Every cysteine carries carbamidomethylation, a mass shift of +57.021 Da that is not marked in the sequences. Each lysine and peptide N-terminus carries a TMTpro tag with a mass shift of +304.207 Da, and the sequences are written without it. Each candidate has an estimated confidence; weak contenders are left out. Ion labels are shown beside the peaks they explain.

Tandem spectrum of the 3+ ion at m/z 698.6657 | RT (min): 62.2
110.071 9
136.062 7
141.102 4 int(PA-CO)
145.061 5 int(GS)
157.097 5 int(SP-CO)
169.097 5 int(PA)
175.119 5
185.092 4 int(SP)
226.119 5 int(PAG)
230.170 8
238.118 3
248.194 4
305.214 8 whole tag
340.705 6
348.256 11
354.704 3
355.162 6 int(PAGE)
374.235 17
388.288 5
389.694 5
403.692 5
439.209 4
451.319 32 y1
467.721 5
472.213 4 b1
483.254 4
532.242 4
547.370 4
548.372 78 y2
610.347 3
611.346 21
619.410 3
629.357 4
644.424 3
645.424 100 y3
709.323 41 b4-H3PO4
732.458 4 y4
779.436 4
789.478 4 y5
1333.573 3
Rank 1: S[Phospho]PGT[Phospho]PAGEGSGSPPK
Conf.: firm, 99%
Chemical formula: C71[13C]14H140N18[15N]4O34P2
Explained intensity: 67%
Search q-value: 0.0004
Protein's organism: Rattus norvegicus
Observed mass: 2092.975 Da

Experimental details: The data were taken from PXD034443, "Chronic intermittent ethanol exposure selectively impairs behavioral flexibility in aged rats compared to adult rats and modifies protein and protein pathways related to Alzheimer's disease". The sample was obtained from Rattus norvegicus. Recorded for this sample: material: hippocampus; time: aged (70 weeks old at start); extract: phosphopeptide enrichment; tmt mix: ethanol gavage and water gavage rats; fraction: 4. The proteins underwent trypsin digestion. The mass spectrometer was Q Exactive HF.